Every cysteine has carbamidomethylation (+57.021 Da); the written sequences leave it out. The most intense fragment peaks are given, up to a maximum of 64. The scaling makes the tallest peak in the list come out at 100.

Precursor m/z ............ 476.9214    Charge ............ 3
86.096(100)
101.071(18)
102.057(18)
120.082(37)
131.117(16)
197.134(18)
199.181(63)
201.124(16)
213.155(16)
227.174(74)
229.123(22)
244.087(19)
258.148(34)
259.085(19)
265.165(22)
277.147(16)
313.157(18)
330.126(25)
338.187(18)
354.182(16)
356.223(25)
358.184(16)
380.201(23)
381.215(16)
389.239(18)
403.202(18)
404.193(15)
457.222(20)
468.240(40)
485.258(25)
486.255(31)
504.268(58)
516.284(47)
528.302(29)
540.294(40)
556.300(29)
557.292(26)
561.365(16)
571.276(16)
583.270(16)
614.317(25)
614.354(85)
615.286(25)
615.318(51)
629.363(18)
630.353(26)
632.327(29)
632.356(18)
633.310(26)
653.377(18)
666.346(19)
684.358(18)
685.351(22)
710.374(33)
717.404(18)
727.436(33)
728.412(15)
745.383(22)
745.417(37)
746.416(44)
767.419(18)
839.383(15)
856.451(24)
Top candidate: LLEEAQLQDLEK - secure, 99%
Elemental formula: C62H105N15O23 | Monoisotopic mass: 1427.7508 Da | Backbone bonds with an ion: 8 of 11 | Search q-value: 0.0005 | Organism: Homo sapiens | Precursor neutral mass: 1427.742 Da | Residues whose order the peaks leave open: L10-K12
Interpreted peaks: 86.096: Imm-L/I, 101.071: Imm-Q, 102.057: Imm-E, 199.181: a2, 227.174: b2, 258.148: y2-H2O, 356.223: b3, 389.239: y3, 485.258: b4, 486.255: y4-H2O, 504.268: y4, 528.302: a5, 556.300: b5, 614.317: y5-H2O, 632.327: y5, 666.346: b6-H2O, 684.358: b6, 745.417: y6, 856.451: y7-NH3

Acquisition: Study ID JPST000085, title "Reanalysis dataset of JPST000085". In terms of species, the sample is from Homo sapiens. The sample: strain: 585A1 induced pluripotent stem cell line; material: cells. The peptides result from digestion with trypsin. Instrument: TripleTOF 5600.